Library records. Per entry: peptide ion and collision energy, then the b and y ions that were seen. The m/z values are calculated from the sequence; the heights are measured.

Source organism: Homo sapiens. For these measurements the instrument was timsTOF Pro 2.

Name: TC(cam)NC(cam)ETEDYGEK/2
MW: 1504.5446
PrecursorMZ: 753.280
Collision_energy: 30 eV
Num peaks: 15
262.0856 97 b2
333.1768 52 y3
376.1285 70 b3
496.2402 34 y4
536.1592 97 b4
611.2672 42 y5
665.2018 35 b5
740.3098 40 y6
766.2495 44 b6
841.3574 81 y7
895.2921 100 b7
970.4000 49 y8
1010.3190 37 b8
1130.4307 64 y9
1244.4736 67 y10

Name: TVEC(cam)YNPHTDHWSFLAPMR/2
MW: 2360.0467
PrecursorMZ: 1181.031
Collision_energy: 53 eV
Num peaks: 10
330.1660 84 b3
403.2122 57 y3
474.2493 62 y4
587.3334 57 y5
734.4018 55 y6
821.4338 93 y7
1007.5131 98 y8
1144.5720 50 y9
1259.5990 100 y10
1360.6467 79 y11

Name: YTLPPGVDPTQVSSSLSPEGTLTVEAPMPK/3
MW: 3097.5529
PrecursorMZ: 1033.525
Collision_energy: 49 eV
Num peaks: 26
375.2061 51 y3
378.2024 48 b3
386.2071 50 y7²⁺
472.2588 53 y4
475.2551 38 b4
543.2960 34 y5
572.3076 49 b5
629.3293 51 b6
672.3385 79 y6
685.3552 100 y13²⁺
728.3978 81 b7
728.8712 48 y14²⁺
771.4069 37 y7
785.4133 75 y15²⁺
843.4247 54 b8
872.4453 44 y17²⁺
872.4546 44 y8
985.5387 73 y9
1041.5251 39 b10
1143.6078 36 y11
1169.5837 29 b11
1268.6521 33 b12
1272.6504 21 y12
1369.7031 43 y13
1456.7352 41 y14
1529.7482 34 b15

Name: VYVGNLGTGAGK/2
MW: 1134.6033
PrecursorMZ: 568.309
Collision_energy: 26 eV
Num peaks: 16
263.1390 37 b2
332.1928 41 y4
362.2074 30 b3
419.2289 38 b4
433.2405 54 y5
490.2620 80 y6
603.3461 30 y7
646.3559 15 b6
703.3774 23 b7
717.3890 29 y8
774.4105 100 y9
804.4250 20 b8
873.4789 100 y10
932.4836 26 b10
989.5051 14 b11
1036.5422 32 y11

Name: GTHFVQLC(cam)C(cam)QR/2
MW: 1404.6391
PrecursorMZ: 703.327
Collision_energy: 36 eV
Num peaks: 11
296.1353 37 b3
443.2037 59 b4
463.2082 13 y3
542.2722 28 b5
623.2388 35 y4
670.3307 27 b6
736.3229 36 y5
783.4148 6 b7
864.3815 65 y6
963.4499 100 y7
1110.5183 16 y8